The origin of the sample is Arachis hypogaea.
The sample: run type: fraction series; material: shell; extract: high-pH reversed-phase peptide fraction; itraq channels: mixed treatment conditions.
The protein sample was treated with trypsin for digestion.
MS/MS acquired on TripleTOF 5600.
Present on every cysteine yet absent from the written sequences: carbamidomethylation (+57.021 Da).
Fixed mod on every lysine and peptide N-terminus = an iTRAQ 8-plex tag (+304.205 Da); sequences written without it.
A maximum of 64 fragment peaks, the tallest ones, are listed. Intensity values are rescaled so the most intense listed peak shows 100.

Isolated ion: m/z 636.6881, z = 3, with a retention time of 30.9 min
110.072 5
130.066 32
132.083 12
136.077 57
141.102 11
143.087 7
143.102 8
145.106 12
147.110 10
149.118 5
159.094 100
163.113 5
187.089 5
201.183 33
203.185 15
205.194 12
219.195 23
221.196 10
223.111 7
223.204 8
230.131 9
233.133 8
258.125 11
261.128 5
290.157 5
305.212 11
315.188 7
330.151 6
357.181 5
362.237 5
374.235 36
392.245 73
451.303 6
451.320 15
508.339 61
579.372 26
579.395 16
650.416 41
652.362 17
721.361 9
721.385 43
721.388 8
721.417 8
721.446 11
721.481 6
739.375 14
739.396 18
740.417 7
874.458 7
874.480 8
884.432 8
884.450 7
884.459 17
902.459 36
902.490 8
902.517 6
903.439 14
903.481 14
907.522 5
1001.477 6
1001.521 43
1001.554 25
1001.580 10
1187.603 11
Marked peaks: {"immonium Y": 136.077, "immonium W": 159.094, "WA-CO internal": 230.131, "WA internal": 258.125, "whole tag": 305.212, "b1": 392.245, "y1": 451.320, "y2": 508.339, "y3": 579.372, "y4": 650.416, "b3": 652.362, "b4-H2O": 721.385, "y5": 721.446, "b4": 739.396, "a5": 874.458, "b5-H2O": 884.450, "b5": 902.459, "y6": 907.522, "b6": 1001.521, "b7": 1187.603}
Peptide call: SPYSYVWAAAGK (0.99)
Mods: only the fixed ones
Formula: C76[13C]14H134N20[15N]2O23
Matched intensity: 55%
Bond coverage: 10 of 11